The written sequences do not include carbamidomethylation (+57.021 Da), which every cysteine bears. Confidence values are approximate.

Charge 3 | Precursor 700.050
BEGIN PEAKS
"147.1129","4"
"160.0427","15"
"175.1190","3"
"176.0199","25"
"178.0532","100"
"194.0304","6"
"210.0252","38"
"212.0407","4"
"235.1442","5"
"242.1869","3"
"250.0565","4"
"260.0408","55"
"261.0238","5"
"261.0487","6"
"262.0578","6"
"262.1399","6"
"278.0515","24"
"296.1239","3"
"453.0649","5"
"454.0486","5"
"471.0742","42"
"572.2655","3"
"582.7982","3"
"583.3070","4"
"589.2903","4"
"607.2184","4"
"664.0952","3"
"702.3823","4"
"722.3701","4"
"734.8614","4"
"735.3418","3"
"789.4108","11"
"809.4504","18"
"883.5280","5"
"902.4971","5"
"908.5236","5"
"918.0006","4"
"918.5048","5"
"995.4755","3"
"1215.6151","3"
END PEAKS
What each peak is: y(7) = 789.41; b(9) = 883.53; y(8) = 902.50; y(1) = 147.11; y(5) = 589.29; y(6) = 702.38; y(11) = 1215.62; y(5)-NH3 = 572.27
Proposed peptides: {"AVLKIGATEPSELSIQENAK": "90%"}
Modifications: none
Formula: C91H156N24O32
Calculated mass: 2097.1317 Da
Cleavages seen: 6 of 19
Protein: Fructose-bisphosphate aldolase 5, cytosolic (FBA5, O65581)
Species: Arabidopsis thaliana
Neutral mass: 2097.128 Da
Order not fixed by the main ion series: A1-E9, P10-E12, Q16-A19

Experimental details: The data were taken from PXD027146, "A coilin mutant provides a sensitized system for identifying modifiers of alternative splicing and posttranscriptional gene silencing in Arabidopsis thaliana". The sample was obtained from Arabidopsis thaliana. Sample details: strain: Col-0; material: seedlings; time: 2 weeks old. Proteins were digested with trypsin. The measurements used Q Exactive as the mass spectrometer and HCD for fragmentation.